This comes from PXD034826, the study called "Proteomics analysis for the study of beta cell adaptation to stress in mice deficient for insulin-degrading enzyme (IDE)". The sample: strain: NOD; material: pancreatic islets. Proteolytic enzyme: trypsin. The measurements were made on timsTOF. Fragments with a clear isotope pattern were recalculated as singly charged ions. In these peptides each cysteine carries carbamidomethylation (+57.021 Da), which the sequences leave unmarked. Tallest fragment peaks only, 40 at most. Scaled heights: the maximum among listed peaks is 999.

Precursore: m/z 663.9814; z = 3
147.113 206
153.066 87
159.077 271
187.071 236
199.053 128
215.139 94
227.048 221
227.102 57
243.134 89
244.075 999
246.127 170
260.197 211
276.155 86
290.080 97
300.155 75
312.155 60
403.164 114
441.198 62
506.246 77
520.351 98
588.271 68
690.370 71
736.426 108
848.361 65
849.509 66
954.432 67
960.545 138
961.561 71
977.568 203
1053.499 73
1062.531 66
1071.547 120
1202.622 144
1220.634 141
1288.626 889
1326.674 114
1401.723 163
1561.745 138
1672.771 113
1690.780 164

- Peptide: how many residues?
  A total of 17 residues.

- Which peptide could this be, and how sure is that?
  DALECLPEDKEALTEEK [99%]

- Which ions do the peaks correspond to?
  y1 = 147.113 | y2 = 276.155 | y4 = 506.246 | y6 = 690.370 | y9 = 1062.531 | y11 = 1288.626 | y12 = 1401.723 | y13 = 1561.745 | y14 = 1690.780 | b2 = 187.071 | b3 = 300.155 | y14-H2O = 1672.771 | a2 = 159.077 | int LEC = 403.164

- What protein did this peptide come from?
  Ubiquitin-like modifier-activating enzyme 1 (Uba1, Q02053), residues 427 to 443.

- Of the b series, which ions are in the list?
  b2 and b3.